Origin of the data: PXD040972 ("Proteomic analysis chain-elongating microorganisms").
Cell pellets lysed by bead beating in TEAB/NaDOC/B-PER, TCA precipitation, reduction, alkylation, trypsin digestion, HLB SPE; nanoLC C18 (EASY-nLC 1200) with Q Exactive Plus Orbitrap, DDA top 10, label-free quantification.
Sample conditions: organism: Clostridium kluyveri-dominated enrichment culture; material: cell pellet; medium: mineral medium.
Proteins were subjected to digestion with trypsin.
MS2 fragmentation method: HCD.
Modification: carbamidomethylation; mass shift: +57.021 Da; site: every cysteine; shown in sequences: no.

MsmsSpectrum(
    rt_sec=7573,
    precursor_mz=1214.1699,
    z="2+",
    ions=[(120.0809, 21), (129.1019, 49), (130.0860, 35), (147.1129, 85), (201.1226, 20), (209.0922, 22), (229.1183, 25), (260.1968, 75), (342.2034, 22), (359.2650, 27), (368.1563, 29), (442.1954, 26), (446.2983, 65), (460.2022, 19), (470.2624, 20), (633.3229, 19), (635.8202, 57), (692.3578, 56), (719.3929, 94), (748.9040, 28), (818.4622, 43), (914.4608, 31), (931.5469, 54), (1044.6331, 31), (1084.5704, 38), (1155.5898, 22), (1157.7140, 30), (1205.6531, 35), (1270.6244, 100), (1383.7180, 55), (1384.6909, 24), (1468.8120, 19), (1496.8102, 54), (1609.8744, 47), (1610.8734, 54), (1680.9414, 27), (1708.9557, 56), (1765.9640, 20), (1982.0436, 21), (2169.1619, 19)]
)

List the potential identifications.
1. ASEEIIRDGIADIILVGSESVIK - 0.99

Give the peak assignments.
147.1129 = y(1)+, 260.1968 = y(2)+, 359.2650 = y(3)+, 446.2983 = y(4)+, 719.3929 = y(7)+, 818.4622 = y(8)+, 931.5469 = y(9)+, 1044.6331 = y(10)+, 1157.7140 = y(11)+, 914.4608 = b(8)+, 1084.5704 = b(10)+, 1155.5898 = b(11)+, 1270.6244 = b(12)+, 635.8202 = b(12)++, 1383.7180 = b(13)+, 692.3578 = b(13)++, 1496.8102 = b(14)+, 748.9040 = b(14)++, 1609.8744 = b(15)+, 1708.9557 = b(16)+, 1765.9640 = b(17)+, 1982.0436 = b(19)+, 129.1019 = y(1)-H2O+, 130.0860 = y(1)-NH3+, 1610.8734 = y(16)-H2O+, 1205.6531 = parent-NH3++, 201.1226 = internal DI-CO, 229.1183 = internal DI, 342.2034 = internal DII

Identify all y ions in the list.
y1, y2, y3, y4, y7, y8, y9, y10 and y11.

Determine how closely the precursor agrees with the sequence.
Since the calculated m/z is 1214.1707, the error works out to -0.6 ppm.

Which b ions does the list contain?
b8, b10, b11, b12, b13, b14, b15, b16, b17 and b19.